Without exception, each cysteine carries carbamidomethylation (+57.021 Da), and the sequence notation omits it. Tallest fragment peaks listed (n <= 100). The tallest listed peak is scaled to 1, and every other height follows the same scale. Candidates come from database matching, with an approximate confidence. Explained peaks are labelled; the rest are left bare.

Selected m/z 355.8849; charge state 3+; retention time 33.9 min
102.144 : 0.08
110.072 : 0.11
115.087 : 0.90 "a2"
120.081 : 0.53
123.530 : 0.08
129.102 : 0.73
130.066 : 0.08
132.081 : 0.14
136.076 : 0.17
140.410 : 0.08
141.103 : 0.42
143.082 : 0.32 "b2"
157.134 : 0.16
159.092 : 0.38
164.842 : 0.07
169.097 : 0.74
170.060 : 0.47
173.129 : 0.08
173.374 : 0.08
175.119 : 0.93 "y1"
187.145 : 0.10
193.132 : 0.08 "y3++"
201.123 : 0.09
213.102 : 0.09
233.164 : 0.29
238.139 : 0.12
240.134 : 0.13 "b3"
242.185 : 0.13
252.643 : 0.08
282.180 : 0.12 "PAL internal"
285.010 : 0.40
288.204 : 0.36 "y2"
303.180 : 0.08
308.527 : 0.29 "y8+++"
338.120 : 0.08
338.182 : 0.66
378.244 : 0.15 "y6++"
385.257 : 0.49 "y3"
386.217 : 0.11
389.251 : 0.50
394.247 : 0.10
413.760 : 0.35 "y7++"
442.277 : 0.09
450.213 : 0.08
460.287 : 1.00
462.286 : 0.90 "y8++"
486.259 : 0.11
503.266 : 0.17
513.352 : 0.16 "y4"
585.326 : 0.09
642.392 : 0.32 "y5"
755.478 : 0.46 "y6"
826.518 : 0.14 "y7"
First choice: AAPALEKPIR [near certain, 99%]
PTMs: none | Precursor mass error: -1.3 ppm | Cleavages seen: 8 of 9 | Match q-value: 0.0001 | Protein: C3 and PZP-like alpha-2-macroglobulin domain-containing protein 8 (EGK_10287, G7NMQ3) | Location: 513-522 | Taxon: Macaca mulatta | Neutral mass: 1064.633 Da

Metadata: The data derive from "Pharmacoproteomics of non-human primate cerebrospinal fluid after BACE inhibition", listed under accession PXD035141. Sample source (organism): Macaca mulatta. The sample: material: cerebrospinal fluid. The proteins had been digested by trypsin. Instrument: Q Exactive (fragmentation by HCD).